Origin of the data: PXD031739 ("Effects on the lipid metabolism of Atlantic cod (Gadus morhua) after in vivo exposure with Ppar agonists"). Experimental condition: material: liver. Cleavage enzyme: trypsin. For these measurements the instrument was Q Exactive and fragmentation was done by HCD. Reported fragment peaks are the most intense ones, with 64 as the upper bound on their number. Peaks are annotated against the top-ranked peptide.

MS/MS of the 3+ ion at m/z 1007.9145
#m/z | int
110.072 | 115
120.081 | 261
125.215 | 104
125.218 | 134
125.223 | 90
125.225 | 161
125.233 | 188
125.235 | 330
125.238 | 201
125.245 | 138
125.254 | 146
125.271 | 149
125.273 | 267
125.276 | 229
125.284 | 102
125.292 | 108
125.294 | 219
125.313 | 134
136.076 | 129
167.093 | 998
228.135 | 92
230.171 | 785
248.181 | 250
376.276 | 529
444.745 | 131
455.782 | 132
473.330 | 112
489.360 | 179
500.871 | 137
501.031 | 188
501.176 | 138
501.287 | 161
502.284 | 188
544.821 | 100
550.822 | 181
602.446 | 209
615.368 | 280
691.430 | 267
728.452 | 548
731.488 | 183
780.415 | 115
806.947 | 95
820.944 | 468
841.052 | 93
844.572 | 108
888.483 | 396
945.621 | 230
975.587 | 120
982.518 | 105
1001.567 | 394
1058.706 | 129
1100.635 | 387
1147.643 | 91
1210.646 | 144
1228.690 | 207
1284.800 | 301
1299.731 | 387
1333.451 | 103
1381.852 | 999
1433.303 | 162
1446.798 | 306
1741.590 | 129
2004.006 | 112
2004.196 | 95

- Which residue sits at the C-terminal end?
  Lysine, written K.

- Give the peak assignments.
  376.276 (y1+ +K[+229.1629]); 489.360 (y2+ +L); 602.446 (y3+ +L); 731.488 (y4+ +E); 844.572 (y5+ +I); 945.621 (y6+ +T); 1058.706 (y7+ +I); 1284.800 (y9+ +PE); 1381.852 (y10+ +P); 691.430 (y10++); 1147.643 (y17++); 502.284 (b3+ +[+229.1629]-GNT); 615.368 (b4+ +L); 728.452 (b5+ +I); 888.483 (b6+ +C[+57.0215]); 1001.567 (b7+ +L); 1100.635 (b8+ +V); 1228.690 (b9+ +Q); 1299.731 (b10+ +A); 1446.798 (b11+ +F); 820.944 (b12++ +H[+57.0215]); 982.518 (b15++ +PPE); 1210.646 (b19++); 228.135 (int VQ); 110.072 (immonium H); 120.081 (immonium F); 230.171 (whole tag)

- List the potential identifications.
  [+229.1629]-GNTLIC[+57.0215]LVQAFH[+57.0215]PPEITIELLK[+229.1629]
Est. probability: 90%

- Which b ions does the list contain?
  b3, b4, b5, b6, b7, b8, b9, b10, b11, b12, b15 and b19.

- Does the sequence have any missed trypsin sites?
  Missed cleavages: none.

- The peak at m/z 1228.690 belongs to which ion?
  At m/z 1228.690 the ion is b9+, which denotes the first 9 residues (GNTLICLVQ), charge 1+.

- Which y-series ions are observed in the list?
  y1, y2, y3, y4, y5, y6, y7, y9, y10 and y17.